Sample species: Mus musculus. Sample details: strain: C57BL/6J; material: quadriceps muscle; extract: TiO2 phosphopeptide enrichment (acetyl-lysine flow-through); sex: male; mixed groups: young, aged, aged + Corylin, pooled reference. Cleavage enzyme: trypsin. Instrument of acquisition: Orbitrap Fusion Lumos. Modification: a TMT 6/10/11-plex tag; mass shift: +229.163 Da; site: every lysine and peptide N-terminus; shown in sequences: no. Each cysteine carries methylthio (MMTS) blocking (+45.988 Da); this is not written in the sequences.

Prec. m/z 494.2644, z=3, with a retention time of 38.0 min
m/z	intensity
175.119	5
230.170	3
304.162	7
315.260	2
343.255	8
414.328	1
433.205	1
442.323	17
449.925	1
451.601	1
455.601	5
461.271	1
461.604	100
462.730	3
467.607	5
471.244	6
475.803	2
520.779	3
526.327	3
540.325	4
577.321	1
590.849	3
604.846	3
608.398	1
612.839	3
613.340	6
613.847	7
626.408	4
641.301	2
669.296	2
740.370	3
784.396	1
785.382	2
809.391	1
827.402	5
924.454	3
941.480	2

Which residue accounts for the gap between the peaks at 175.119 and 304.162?
Between the peaks lies a gap of 129.043, matching glutamate (E), for which the residue mass is 129.043.

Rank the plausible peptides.
LVPSVS[Phospho]REER, probability 0.95; or LVPS[Phospho]VSREER, probability 0.05
Same sequence; the site is what is uncertain.

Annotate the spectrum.
  175.12 y1
  230.17 cleaved tag
  304.16 y2
  315.26 a1
  343.26 b1
  414.33 a2
  433.21 y3
  442.32 b2
  461.60 parent-H3PO4 3+
  471.24 y8-H3PO4 2+
  475.80 b7-H3PO4 2+
  520.78 y9-H3PO4 2+
  540.33 b8-H3PO4 2+
  604.85 b9-H3PO4 2+
  608.40 b4-H2O
  626.41 b4
  941.48 y8-H3PO4

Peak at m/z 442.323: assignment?
What appears at m/z 442.323 is b2, namely the first 2 residues (LV), charge 1+.

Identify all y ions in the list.
y1, y2 and y3.